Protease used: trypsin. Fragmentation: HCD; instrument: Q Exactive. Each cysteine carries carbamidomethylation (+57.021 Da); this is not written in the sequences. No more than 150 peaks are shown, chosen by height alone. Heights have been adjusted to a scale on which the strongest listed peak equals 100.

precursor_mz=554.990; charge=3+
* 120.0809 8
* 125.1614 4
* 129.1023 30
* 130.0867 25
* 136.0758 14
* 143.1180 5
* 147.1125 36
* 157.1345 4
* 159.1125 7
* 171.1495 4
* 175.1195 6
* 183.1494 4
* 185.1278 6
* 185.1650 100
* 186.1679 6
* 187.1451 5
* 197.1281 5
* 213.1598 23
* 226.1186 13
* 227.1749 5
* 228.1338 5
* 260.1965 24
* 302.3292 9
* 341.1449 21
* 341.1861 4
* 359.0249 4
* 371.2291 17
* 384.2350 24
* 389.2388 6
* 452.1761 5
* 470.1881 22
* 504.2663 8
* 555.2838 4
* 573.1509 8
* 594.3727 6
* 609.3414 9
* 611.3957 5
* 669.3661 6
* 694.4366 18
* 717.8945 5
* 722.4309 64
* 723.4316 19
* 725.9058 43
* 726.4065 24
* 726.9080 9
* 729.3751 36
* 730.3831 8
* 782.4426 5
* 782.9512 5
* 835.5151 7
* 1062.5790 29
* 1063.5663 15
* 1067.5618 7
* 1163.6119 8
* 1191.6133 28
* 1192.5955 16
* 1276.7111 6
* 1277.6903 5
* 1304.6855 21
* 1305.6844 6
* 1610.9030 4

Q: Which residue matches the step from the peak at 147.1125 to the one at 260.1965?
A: The gap equals 113.0840 and corresponds to leucine or isoleucine (L/I), which has a residue mass of 113.0841.

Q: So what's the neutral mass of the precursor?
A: In daltons, 1661.948, from (m/z − 1.00728) × 3.

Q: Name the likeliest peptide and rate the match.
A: VILNRPLQPQDELK 99%

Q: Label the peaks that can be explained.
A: y1-H2O = 129.1023 | y1-NH3 = 130.0867 | y1 = 147.1125 | a2 = 185.1650 | a2 M+1 = 186.1679 | b2 = 213.1598 | internal-QP = 226.1186 | internal-IL = 227.1749 | internal-LN = 228.1338 | y2 = 260.1965 | internal-PQD = 341.1449 | y3-H2O = 371.2291 | internal-LNR = 384.2350 | y3 = 389.2388 | internal-PQDE = 470.1881 | y4 = 504.2663 | y11(2+) = 669.3661 | y12(2+) = 725.9058 | y12(2+) M+1 = 726.4065 | y12(2+) M+2 = 726.9080 | y6 = 729.3751 | y6 M+1 = 730.3831 | y13(2+) = 782.4426 | y13(2+) M+1 = 782.9512 | y9 = 1067.5618

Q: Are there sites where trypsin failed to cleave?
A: It has none.

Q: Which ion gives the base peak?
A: For m/z 185.1650, the assignment is a2: the first 2 residues (VI), charge 1+, minus CO.